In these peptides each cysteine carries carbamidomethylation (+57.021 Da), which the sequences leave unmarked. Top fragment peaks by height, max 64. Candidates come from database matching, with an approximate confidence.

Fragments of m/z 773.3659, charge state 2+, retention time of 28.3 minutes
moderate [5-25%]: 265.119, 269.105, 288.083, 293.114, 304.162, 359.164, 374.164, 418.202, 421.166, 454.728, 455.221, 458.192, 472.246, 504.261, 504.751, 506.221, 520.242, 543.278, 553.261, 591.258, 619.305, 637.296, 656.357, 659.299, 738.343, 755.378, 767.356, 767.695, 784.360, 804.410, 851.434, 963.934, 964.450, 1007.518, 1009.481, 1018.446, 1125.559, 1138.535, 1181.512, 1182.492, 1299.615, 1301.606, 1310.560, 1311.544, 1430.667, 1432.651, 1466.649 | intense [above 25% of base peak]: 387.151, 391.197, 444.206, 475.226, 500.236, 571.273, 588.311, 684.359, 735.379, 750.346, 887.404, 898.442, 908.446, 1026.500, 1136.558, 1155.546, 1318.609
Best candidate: NLYEQYFLGNER [fairly high, 90%]
Molecular formula: C70H100N18O22; Precursor mass error: -5.6 ppm; Intensity explained: 47%; Bond coverage: 9 of 11; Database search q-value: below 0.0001; Measured neutral mass: 1544.717 Da; Residues whose order the peaks leave open: N1-L2, E11-R12
Peak identities: 304.162 (y2 +ER), 418.202 (y3 +N), 475.226 (y4 +G), 588.311 (y5 +L), 735.379 (y6 +F), 898.442 (y7 +Y), 1026.500 (y8 +Q), 1155.546 (y9 +E), 1318.609 (y10 +Y), 391.197 (b3 +NLY), 520.242 (b4 +E), 1009.481 (y8-NH3), 504.751 (y8-H2O^2), 265.119 (YE-CO internal), 293.114 (YE internal)

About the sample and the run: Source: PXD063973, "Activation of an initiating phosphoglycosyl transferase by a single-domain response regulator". The analysed material came from Myxococcus xanthus DK 1622. The sample: strain: DK1622 background; material: cells. The enzyme used for digestion was trypsin. MS/MS on Orbitrap Exploris 480, fragmentation by HCD.